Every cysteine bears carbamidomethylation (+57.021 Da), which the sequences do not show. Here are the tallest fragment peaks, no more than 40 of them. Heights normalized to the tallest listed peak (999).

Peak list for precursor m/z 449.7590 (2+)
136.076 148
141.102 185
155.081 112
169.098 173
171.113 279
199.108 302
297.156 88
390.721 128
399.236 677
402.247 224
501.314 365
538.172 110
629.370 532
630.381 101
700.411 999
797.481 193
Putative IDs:
#1 TPAQVLNR [confident, 99%]
Modifications: none | Elemental formula: C38H67N13O12 | Calculated mass: 897.5032 Da | Matched intensity: 86% | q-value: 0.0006 | From protein: Alcohol dehydrogenase [NADP(+)] (BV898_05127, A0A1W0X0R8) | Protein positions: 351-358 | Organism: Hypsibius exemplaris | Measured neutral mass: 897.503 Da
Fragment annotation: int PA-CO at 141.10, int PA at 169.10, a2 at 171.11, b2 at 199.11, int PAQ at 297.16, y7-NH3²⁺ at 390.72, y7²⁺ at 399.24, y3 at 402.25, y4 at 501.31, y5 at 629.37, y6 at 700.41

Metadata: Species in the dataset: Ramazzottius varieornatus and Hypsibius exemplaris. The sample: material: storage cells; treatment: starved 48 h. Proteins were proteolysed with trypsin. The instrument was Orbitrap Exploris 480, and the fragmentation method was HCD.